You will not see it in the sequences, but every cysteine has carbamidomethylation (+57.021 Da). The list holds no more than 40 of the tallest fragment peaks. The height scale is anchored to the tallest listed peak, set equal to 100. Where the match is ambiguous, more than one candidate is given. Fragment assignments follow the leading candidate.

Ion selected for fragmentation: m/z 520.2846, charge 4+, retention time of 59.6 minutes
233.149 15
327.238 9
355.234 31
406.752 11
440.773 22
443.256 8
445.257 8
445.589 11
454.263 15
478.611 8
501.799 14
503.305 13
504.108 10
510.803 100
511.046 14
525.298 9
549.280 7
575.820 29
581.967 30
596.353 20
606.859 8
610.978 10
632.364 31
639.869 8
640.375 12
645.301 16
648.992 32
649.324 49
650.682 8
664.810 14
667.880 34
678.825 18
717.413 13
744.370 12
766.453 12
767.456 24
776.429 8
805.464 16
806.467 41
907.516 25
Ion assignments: 525.298: y9++, 575.820: y10++ +T, 632.364: y11++ +L, 667.880: y12++ +A, 445.589: y12+++, 717.413: y13++ +V, 478.611: y13+++, 650.682: y18+++, 645.301: b6, 744.370: b7 +V
Sequence: KGGCLEVALTDLRGKSRAF [90%]
Formula: C89H152N28O27S; Mass error: -0.5 ppm; Matched intensity: 22%; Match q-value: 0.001

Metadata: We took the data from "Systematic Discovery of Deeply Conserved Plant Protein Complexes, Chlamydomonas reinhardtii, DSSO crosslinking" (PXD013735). Species: Chlamydomonas reinhardtii. Experimental condition: run type: fraction series; strain: UTEX 90; material: whole-cell native extract; treatment: DSSO crosslinking (0.5 mM, 1 hour); extract: size exclusion chromatography fraction of native extract; fraction: SEC fraction 14. For digestion, chymotrypsin was used. Setup: Orbitrap Fusion Lumos, CID.